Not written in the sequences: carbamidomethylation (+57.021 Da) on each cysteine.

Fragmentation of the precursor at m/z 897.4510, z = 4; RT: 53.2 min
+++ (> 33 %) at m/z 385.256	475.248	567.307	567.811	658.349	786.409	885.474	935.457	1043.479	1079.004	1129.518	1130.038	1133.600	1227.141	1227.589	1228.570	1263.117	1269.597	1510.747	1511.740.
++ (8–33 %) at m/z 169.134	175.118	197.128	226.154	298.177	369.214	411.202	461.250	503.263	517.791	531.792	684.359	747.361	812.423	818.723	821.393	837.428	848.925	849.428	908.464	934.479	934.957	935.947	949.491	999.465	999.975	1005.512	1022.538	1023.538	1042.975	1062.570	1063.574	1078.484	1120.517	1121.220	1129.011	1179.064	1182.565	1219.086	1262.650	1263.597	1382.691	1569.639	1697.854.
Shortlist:
  KPPVFDQHLAPVTASEGDSVQLSCHVQGSEPIR via the M+1 peak: 0.50
  KPPVFDQHLAPVTASEGDSVQ[Deamidated]LSCHVQGSEPIR: 0.25
Neutral mass: 3585.775 Da (M+1 peak)
Peak annotations, assuming the first: 175.118 y1 +R; 385.256 y3 +PI; 658.349 y6 +GSE; 786.409 y7 +Q; 885.474 y8 +V; 1022.538 y9 +H; 1182.565 y10 +C; 1269.597 y11 +S; 1382.691 y12 +L; 1510.747 y13 +Q; 848.925 y15^2 +SV; 934.957 y17^2 +GD; 999.465 y18^2 +E; 1042.975 y19^2 +S; 1129.011 y21^2 +TA; 226.154 b2 +KP; 684.359 b6; 812.423 b7 +Q; 949.491 b8 +H; 475.248 b8^2; 1062.570 b9 +L; 531.792 b9^2; 1133.600 b10 +A; 567.307 b10^2; 1005.512 y9-NH3; 503.263 y9-NH3^2; 747.361 y13-NH3^2; 1120.517 y21-NH3^2; 1697.854 b32-NH3^2; 169.134 int. PV-CO; 197.128 int. PV; 298.177 int. PVT; 369.214 int. APVT; 567.811 b10^2 isotope; 849.428 y15^2 isotope; 935.457 y17^2 isotope; 999.975 y18^2 isotope; 1023.538 y9 isotope; 1043.479 y19^2 isotope; 1063.574 b9 isotope; 1129.518 y21^2 isotope; 1511.740 y13 isotope

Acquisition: Sample species: Mus musculus. The digest was prepared with trypsin. Setup: Orbitrap Fusion Lumos, HCD.